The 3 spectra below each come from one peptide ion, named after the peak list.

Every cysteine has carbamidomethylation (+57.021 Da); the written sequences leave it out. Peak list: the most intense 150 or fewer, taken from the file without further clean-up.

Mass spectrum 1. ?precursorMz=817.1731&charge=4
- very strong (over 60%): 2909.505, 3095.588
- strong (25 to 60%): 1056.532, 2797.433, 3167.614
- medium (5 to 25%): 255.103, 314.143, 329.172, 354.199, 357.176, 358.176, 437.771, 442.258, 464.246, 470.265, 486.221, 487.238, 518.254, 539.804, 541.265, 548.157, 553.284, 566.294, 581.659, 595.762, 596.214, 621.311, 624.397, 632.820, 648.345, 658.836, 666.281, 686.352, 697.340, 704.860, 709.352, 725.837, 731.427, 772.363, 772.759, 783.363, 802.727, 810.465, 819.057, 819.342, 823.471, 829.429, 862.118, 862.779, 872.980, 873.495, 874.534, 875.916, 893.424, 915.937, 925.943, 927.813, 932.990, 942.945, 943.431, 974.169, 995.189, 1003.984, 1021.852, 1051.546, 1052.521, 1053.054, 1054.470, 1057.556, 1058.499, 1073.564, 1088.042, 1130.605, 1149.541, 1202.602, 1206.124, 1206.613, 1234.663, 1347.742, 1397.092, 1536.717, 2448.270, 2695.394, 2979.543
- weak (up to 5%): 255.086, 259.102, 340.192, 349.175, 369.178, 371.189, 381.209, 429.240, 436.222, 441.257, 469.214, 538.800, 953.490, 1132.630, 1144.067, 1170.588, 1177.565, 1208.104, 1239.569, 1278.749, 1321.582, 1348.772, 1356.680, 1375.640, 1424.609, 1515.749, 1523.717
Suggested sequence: VADALTNAVAHVDDMPNALSALSDLHAHKLR, high
Formula: C140H229N43O45S; Intensity explained: 28%; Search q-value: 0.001
Fragment matches:
| m/z | ion |
|---|---|
| 357.176 | b4+ |
| 371.189 | int. ADAL |
| 437.771 | y7++ |
| 470.265 | b5+ |
| 538.800 | y9++ |
| 581.659 | y16+++ |
| 624.397 | y5+ |
| 823.471 | y15++ |
| 874.534 | y7+ |
| 1052.521 | y19++ |
| 1170.588 | y21++ |
| 1206.124 | y22++ |
| 1347.742 | y12+ |
| 1375.640 | b14-NH3+ |
| 1523.717 | b15+ |
| 2695.394 | y25+ |
| 2909.505 | y27+ |
| 3095.588 | y29+ |

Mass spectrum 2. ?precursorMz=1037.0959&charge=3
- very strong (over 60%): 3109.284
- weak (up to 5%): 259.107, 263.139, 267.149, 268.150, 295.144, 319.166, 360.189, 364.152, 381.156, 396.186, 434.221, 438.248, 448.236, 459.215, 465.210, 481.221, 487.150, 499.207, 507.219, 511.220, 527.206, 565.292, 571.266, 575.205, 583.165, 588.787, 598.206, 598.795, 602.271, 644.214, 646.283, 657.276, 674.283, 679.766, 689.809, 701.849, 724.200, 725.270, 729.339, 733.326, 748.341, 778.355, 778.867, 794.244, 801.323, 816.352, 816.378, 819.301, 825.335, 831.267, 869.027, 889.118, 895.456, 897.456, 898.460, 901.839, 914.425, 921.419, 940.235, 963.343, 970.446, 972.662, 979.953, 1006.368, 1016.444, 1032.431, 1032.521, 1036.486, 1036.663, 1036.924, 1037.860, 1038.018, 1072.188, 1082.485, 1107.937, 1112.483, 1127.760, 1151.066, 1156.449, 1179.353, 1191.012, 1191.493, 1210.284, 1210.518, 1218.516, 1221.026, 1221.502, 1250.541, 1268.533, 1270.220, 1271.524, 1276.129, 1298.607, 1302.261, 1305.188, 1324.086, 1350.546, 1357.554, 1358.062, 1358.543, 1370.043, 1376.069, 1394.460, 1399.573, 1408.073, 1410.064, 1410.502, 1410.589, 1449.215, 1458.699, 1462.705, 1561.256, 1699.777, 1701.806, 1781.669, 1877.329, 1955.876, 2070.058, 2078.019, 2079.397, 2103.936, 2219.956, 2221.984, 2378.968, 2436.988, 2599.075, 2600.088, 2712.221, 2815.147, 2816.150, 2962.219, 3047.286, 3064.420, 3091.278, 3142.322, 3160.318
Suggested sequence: FFTDYGCDM[+15.9949]EQGSVCTYHPGAVHCVR, high
Formula: C132H189N37O43S4; Intensity explained: 71%; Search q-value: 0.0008
Fragment matches:
| m/z | ion |
|---|---|
| 267.149 | a2+ |
| 295.144 | b2+ |
| 396.186 | b3+ |
| 434.221 | y3+ |
| 448.236 | y8++ |
| 511.220 | b4+ |
| 674.283 | b5+ |
| 778.355 | y13++ |
| 895.456 | y8+ |
| 914.425 | y16++ |
| 970.446 | y17-NH3++ |
| 1006.368 | b8+ |
| 1032.521 | y9+ |
| 1107.937 | b18++ |
| 1156.449 | b19++ |
| 1218.516 | y21++ |
| 1357.554 | y23++ |
| 1376.069 | y24-CH4SO++ |
| 1399.573 | y24-NH3++ |
| 1408.073 | y24++ |
| 1410.064 | b24-NH3++ |
| 1410.502 | b11+ |
| 1699.777 | y15+ |
| 2103.936 | y18+ |
| 2378.968 | y20+ |
| 2599.075 | y22+ |
| 2600.088 | y22+ M+1 |
| 2815.147 | y24+ |
| 2816.150 | y24+ M+1 |
| 2962.219 | y25+ |
| 3109.284 | prec+ |

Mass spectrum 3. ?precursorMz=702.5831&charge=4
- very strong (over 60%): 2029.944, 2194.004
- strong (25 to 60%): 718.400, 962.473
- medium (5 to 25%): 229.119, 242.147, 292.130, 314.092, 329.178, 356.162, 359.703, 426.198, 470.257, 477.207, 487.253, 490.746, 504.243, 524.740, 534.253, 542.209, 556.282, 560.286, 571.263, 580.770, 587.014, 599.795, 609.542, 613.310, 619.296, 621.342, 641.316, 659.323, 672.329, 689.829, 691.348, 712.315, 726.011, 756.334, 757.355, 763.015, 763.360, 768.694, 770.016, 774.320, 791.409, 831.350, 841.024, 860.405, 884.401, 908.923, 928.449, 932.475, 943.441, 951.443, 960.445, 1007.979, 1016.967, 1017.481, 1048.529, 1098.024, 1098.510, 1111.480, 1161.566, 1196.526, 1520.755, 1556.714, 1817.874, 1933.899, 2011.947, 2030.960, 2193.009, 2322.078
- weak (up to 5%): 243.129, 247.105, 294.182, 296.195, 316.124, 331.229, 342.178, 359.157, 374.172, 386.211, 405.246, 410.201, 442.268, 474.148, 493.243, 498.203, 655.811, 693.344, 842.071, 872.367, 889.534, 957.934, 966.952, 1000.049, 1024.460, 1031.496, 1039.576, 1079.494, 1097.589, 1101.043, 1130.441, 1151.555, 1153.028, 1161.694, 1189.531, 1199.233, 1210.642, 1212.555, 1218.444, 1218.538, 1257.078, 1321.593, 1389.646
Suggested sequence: [+42.0106]-MLSLQYPDVYRDETAVQDYHGHK, high
Formula: C124H183N33O40S; Intensity explained: 30%; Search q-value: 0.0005
Fragment matches:
| m/z | ion |
|---|---|
| 356.162 | b3-H2O+ |
| 374.172 | b3+ |
| 442.268 | int. LSLQ |
| 487.253 | b4+ |
| 641.316 | y5+ |
| 659.323 | y22++++ |
| 756.334 | y6+ |
| 842.071 | b21+++ |
| 884.401 | y7+ |
| 957.934 | y16-H2O++ |
| 962.473 | b16++ |
| 966.952 | y16++ |
| 1817.874 | y15+ |
| 2011.947 | y17-H2O+ |
| 2029.944 | y17+ |
| 2030.960 | y17+ M+1 |
| 2193.009 | y18+ |

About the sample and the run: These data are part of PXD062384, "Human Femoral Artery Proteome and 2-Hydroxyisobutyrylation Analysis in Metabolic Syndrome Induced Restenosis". This sample is of Homo sapiens origin. Protein digestion was performed with trypsin. Spectra were acquired on timsTOF Pro. The software merged each recognised isotope cluster into one peak at charge 1.